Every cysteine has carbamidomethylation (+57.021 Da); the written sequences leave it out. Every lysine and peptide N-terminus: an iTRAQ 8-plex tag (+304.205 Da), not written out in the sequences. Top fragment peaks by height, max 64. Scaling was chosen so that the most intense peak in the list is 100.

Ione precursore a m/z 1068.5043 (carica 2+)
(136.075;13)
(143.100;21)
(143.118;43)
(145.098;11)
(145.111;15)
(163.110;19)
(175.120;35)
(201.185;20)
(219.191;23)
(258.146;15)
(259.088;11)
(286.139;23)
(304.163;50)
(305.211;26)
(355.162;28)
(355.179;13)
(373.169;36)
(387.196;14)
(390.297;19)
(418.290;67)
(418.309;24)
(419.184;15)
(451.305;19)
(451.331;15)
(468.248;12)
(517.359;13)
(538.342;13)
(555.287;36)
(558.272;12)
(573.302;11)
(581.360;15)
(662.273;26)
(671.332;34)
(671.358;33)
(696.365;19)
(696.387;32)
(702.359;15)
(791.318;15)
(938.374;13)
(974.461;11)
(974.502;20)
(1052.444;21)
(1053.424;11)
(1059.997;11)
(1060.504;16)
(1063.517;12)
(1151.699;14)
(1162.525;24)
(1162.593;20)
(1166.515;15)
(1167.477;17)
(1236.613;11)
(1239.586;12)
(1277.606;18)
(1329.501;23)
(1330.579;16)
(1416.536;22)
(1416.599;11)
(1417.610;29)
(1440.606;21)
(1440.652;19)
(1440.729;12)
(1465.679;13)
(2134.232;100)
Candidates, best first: {"IYDYDVYNDLGNPDR": "99%"}
Modified residues: only the fixed ones
Formula: C88[13C]7H138N23[15N]O32
Cleavages seen: 9 of 14
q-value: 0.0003
Neutral mass: 2134.994 Da
Residues the ladder does not order: Y4-D5, V6-Y7, N8-D9, G11-N12, P13-D14
Interpreted peaks: 136.075 (Imm-Y) | 175.120 (y1) | 286.139 (int DLG) | 305.211 (cleaved tag) | 387.196 (y3) | 390.297 (a1) | 418.290 (b1) | 558.272 (y5) | 581.360 (b2) | 671.358 (y6) | 696.387 (b3) | 974.461 (b5) | 1059.997 (precursor-NH3^2) | 1060.504 (precursor-NH3^2 iso1) | 1236.613 (b7) | 1440.652 (y12) | 1465.679 (b9)

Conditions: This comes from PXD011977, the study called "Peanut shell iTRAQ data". Material from Arachis hypogaea was analysed. Cleaved with trypsin. Acquired on TripleTOF 5600.